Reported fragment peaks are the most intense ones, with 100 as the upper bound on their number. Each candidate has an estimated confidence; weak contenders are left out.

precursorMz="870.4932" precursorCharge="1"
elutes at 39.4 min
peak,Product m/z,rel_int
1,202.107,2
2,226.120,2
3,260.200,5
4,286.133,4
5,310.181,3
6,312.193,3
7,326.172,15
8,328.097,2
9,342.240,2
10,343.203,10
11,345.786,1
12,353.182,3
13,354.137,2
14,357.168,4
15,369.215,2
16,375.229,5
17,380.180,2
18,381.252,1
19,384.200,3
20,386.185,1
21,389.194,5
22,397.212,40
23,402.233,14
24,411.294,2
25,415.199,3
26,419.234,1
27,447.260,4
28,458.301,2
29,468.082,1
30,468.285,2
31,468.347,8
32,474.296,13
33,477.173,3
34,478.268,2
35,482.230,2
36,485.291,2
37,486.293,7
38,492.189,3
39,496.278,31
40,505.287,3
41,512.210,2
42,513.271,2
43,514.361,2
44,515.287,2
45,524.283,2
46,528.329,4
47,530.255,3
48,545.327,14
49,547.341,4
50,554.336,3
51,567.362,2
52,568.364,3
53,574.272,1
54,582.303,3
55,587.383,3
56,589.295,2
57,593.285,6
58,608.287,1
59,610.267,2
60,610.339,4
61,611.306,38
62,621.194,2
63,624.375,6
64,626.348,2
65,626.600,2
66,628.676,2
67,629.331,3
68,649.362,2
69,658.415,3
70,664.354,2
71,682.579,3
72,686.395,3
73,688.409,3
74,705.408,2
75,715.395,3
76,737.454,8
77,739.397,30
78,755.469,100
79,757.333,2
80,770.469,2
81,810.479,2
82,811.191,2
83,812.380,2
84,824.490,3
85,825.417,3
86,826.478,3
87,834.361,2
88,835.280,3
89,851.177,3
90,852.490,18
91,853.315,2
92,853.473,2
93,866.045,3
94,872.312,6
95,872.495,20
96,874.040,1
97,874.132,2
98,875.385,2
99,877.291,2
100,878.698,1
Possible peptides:
1. DPLAVDKI (very high, 99%)
Monoisotopic mass: 869.4858 Da; Precursor error: +0.1 ppm; Intensity explained: 60%; Protein: Protein S100-A10 (S100A10, P60903); Location: 48-55; Precursor neutral mass: 869.486 Da; Stretches of unproven order: none
Annotated peaks: y2 at 260.200; b3 at 326.172; VDK internal at 343.203; a4 at 369.215; y3 at 375.229; PLAV internal at 381.252; b4 at 397.212; a5 at 468.285; y4 at 474.296; b5-H2O at 478.268; b5 at 496.278; y5 at 545.327; b6-H2O at 593.285; b6 at 611.306; PLAVDK internal at 624.375; y6 at 658.415; y7-H2O at 737.454; b7 at 739.397; y7 at 755.469; precursor-H2O at 852.490; precursor-NH3 at 853.473

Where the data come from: The sample was prepared from Homo sapiens. Sample details: material: pancreatic islets; clinical group: non-diabetic donor; treatment: none (untreated); extract: HLA class I-bound peptides (W6/32 immunoprecipitation). The workflow contained no protease digestion step. Acquired on timsTOF SCP.